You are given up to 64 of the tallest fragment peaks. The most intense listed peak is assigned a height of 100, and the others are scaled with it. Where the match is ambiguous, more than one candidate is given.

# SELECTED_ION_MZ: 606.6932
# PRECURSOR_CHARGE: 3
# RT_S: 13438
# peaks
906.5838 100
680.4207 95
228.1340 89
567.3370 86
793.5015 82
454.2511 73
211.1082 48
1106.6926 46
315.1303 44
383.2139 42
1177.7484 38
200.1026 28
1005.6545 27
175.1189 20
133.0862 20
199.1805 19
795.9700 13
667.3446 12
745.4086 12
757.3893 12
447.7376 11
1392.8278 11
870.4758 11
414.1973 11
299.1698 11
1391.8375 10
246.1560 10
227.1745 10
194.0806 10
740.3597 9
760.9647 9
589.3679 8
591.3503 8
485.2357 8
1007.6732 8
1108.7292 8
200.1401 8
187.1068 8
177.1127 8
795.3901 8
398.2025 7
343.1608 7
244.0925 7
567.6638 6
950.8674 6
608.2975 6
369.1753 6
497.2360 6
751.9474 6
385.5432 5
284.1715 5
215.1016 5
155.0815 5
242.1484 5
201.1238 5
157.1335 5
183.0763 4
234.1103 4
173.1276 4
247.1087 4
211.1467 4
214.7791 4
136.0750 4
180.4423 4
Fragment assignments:
175.1189 y1
246.1560 y2
383.2139 y3
454.2511 y4
567.3370 y5
284.1715 y5(2+)
680.4207 y6
793.5015 y7
906.5838 y8
1005.6545 y9
1106.6926 y10
1177.7484 y11
589.3679 y11(2+)
1391.8375 y13
795.9700 y15(2+)
228.1340 b2
299.1698 b3
211.1082 b2-NH3
795.3901 b8-H2O
200.1401 a2
173.1276 internal TV-CO
187.1068 internal DV-CO
199.1805 internal LL-CO
200.1026 internal QA
201.1238 internal TV
215.1016 internal DV
227.1745 internal LL
244.0925 internal QD
315.1303 internal AQD
343.1608 internal QDV
414.1973 internal AQDV
Best candidate: VQAQDVATVLLLLAHAR
Reliability: near certain, 99%
Formula: C81H140N24O23 | Theoretical neutral mass: 1817.0523 Da | Precursor error: +3.0 ppm | Protein match: Arf-GAP with GTPase, ANK repeat and PH domain-containing protein 2 (AGAP2, Q99490) | Precursor neutral mass: 1817.058 Da | Order taken from the database: V1-Q2, D5-V6

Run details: Sample from Homo sapiens. Fragmented using HCD.